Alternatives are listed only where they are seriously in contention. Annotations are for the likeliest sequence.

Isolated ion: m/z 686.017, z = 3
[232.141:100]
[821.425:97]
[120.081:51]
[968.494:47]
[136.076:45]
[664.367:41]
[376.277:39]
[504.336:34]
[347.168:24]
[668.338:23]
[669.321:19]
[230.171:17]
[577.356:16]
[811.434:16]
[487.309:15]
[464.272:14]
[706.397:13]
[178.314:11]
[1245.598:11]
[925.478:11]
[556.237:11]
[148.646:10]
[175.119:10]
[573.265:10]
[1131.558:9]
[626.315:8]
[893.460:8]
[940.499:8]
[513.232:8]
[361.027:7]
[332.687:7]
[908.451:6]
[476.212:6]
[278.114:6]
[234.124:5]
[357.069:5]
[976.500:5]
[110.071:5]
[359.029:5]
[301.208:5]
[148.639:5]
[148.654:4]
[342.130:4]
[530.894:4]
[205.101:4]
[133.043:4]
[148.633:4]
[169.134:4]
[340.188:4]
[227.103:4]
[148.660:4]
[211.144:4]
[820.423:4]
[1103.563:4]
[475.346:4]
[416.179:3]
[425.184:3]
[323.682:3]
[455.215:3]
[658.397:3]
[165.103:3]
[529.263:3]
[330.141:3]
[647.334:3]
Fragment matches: Imm-F at 120.081, Imm-C(cam) at 133.043, Imm-Y at 136.076, tag ion at 230.171, internal YN at 278.114, b1 at 301.208, y3(2+) at 332.687, y1 at 376.277, internal FYN at 425.184, b2 at 464.272, y2-NH3 at 487.309, y2 at 504.336, b3 at 577.356, y3-NH3 at 647.334, y3 at 664.367, b4 at 706.397, y4 at 811.434, b5 at 821.425, y5-NH3 at 908.451, y5 at 925.478, a6 at 940.499, b6 at 968.494, a7 at 1103.563, b7 at 1131.558, b8 at 1245.598
Potential peptides:
* (+229.16)-AYLEDFYNFC(+57.02)QK(+229.16), firm, 99%
Molecular formula: C90[13C]8H140N18[15N]2O26S
Intensity explained: 60%
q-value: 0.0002
From protein: V-type proton ATPase subunit d2 (VHA-d2, Q9LHA4)
Taxon: Arabidopsis thaliana
Order not fixed by the main ion series: none

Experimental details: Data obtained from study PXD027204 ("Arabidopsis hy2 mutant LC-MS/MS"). Species of origin: Arabidopsis thaliana. Experimental condition: strain: Col-4; material: seedlings; genotype: wild type; medium: half-strength Murashige and Skoog, 1% sucrose, agar; fraction: 5. Cleaved with trypsin. How were the spectra acquired? On Orbitrap Fusion Lumos, using HCD.